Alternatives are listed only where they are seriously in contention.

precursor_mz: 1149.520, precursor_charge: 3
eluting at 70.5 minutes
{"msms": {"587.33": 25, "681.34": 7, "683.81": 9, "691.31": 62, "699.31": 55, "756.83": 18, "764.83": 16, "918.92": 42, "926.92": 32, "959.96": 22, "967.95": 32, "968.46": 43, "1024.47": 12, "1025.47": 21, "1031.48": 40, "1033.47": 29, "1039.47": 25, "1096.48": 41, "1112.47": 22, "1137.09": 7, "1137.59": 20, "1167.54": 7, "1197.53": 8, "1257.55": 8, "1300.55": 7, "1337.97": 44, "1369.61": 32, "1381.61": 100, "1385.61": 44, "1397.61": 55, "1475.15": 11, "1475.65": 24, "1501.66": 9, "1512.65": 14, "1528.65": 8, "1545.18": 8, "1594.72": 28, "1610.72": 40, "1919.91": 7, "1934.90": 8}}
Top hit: TEPGIGPEGNM[+15.9949]GTGAPQPNLMPSTPDSGMYSPSR
ID confidence: low
Assigned peaks:
681.34  int. PQPNLM
691.31  y(13)++
756.83  y(14)++
918.92  y(17)++
1031.48  y(19)++
1096.48  y(10)
1197.53  y(11)
1257.55  b(13)
1381.61  y(13)
1385.61  b(15)
1475.15  y(29)++
1475.65  y(29)++ isotope
1512.65  y(14)
1610.72  b(17)
1934.90  b(20)

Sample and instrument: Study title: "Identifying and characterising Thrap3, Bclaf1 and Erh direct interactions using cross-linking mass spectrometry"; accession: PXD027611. Organism of origin: Mus musculus. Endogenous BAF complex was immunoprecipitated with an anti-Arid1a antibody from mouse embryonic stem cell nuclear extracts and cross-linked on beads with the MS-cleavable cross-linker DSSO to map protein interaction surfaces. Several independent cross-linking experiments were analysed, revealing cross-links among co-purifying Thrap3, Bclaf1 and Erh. Sample details: strain: mouse embryonic stem cells; material: nuclear extract; treatment: DSSO cross-linking; extract: anti-ARID1A immunoprecipitation, high-pH reversed-phase fractionated. The peptides result from digestion with trypsin. Mass spectrometer Orbitrap Fusion Lumos, fragmentation CID.